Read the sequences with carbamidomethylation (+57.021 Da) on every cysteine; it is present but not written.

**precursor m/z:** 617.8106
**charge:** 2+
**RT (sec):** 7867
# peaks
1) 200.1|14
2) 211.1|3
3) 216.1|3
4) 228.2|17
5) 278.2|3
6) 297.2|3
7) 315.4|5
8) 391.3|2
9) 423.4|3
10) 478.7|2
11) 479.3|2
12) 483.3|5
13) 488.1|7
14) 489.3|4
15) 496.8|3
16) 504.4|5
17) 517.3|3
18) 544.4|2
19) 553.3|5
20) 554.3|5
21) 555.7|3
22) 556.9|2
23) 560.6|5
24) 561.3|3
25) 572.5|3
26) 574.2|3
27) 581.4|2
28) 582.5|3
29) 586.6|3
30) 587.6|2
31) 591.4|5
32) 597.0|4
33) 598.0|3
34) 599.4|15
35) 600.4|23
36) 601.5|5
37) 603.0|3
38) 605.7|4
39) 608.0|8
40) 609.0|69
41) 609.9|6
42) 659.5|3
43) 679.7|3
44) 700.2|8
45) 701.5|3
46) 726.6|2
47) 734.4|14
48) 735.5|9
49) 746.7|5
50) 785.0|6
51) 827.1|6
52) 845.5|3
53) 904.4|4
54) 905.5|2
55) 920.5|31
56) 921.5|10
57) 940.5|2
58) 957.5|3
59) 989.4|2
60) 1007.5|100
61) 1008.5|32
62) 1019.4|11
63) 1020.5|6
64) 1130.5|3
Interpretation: NLSWDDLLMK (99%)
Modified residues: none
Chemical formula: C55H87N13O17S
Error: +0.2 ppm
Explained intensity: 62%
Bond coverage: 6 of 9
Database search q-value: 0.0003
Peak labels:
200.1  a2
211.1  b2-NH3
228.2  b2
278.2  y2
297.2  b3-H2O
315.4  b3
391.3  y3
483.3  b4-H2O
504.4  y4
599.4  b5-NH3
609.0  p-H2O^2
734.4  y6
920.5  y7
921.5  y7 iso1
940.5  b8-NH3
957.5  b8
989.4  y8-H2O
1007.5  y8
1008.5  y8 iso1

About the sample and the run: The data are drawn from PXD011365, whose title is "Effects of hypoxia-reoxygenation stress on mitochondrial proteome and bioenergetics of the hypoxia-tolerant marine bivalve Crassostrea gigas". Species of origin: Magallana gigas. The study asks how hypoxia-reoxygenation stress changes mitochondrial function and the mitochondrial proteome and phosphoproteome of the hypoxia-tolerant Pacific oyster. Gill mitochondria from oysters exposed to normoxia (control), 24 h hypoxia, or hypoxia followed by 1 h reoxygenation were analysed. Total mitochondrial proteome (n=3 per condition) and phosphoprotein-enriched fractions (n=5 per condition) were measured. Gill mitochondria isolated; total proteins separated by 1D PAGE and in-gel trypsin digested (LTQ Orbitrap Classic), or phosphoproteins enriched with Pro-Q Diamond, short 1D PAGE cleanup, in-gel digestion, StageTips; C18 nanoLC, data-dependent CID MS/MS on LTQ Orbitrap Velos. Recorded for this sample: material: gill mitochondria; extract: phosphoprotein-enriched mitochondrial proteins. Enzymatic digestion was performed using trypsin. Fragmentation = CID. Fragment masses are of low resolution, good to about 0.5 m/z.